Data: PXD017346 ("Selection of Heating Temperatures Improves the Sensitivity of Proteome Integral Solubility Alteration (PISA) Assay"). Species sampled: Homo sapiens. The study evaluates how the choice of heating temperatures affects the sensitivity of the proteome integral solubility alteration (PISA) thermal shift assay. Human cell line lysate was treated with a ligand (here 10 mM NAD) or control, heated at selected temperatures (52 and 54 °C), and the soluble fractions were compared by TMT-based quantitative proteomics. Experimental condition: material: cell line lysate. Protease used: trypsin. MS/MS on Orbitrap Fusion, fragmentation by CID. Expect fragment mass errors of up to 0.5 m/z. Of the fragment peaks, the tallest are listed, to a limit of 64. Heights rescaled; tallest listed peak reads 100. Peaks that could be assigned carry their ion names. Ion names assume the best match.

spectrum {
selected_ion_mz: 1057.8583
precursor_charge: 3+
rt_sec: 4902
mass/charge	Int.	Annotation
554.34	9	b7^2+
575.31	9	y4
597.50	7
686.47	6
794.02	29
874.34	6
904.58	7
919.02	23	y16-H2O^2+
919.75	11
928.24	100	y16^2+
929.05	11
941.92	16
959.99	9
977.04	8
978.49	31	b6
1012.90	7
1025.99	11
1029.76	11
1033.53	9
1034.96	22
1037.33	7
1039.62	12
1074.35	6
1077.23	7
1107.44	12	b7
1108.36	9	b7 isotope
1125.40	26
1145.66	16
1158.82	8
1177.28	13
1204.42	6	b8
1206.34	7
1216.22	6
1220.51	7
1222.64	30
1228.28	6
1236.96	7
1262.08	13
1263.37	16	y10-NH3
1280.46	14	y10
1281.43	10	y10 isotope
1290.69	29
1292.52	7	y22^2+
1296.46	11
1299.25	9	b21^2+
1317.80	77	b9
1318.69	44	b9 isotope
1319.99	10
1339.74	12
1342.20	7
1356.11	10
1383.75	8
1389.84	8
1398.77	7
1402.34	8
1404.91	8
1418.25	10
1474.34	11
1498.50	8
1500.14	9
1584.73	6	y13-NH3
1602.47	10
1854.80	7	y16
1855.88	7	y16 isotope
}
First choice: (tmt)-IMDFLEEPIPGVGTYDDFNTIDWVR
Conf.: 90%
Not ruled out: none in contention
Mods: a TMT 6/10/11-plex tag on the N-terminus | Chemical formula: C143[13C]4H216N31[15N]O44S | Mass error: +1.8 ppm | Backbone bonds with an ion: 7 of 24 | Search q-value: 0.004 | Organism: Homo sapiens | Observed mass: 3170.553 Da | Order not fixed by the main ion series: I1-D3, F4-E6, P10-Y15, D16-I21, D22-R25